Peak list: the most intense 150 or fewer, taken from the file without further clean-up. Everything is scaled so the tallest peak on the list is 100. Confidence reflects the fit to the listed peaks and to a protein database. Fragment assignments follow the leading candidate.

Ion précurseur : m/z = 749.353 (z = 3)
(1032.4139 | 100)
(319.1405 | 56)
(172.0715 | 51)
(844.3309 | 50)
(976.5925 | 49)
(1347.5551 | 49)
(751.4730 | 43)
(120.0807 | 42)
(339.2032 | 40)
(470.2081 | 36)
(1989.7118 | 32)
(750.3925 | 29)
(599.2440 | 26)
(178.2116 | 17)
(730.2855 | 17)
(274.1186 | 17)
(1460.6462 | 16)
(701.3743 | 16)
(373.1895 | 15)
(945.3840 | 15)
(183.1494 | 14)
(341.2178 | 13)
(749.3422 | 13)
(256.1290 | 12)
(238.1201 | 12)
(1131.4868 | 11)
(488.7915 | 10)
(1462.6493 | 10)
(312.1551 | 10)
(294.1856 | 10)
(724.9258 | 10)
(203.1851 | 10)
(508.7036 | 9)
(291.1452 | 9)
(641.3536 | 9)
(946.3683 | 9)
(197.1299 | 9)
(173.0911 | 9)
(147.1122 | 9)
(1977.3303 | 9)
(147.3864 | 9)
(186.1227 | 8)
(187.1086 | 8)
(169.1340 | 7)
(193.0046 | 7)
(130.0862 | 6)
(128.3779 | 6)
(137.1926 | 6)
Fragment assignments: {"120.0807": "Imm-F", "130.0862": "y1-NH3", "147.1122": "y1", "172.0715": "b2", "187.1086": "int(VS)", "238.1201": "int(GPT-H2O)", "256.1290": "int(GPT)", "291.1452": "a3", "319.1405": "b3", "470.2081": "y3", "599.2440": "y4", "641.3536": "int(PTILTD)", "730.2855": "y5", "844.3309": "y6", "945.3840": "y7", "1032.4139": "y8", "1131.4868": "y9", "1347.5551": "y11", "1460.6462": "y12"}
Hits:
1. GNFVGPTILTDVSTNMEC[Carbamidomethyl]YK	near certain, 99%
Modifications: carbamidomethylation on C18
Cleavages seen: 12 of 19
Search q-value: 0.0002
Precursor neutral mass: 2245.037 Da

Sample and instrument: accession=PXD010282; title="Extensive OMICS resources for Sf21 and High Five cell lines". Organisms in this study: Spodoptera frugiperda and Trichoplusia ni. Sample conditions: strain: High Five; material: cells; extract: tryptic peptides, high pH reversed-phase prefractionated; method: MaxQuant Andromeda peak list, HCD FTMS. The enzyme used for digestion was trypsin. Where isotope peaks gave a fragment's charge, it was converted to its singly charged m/z.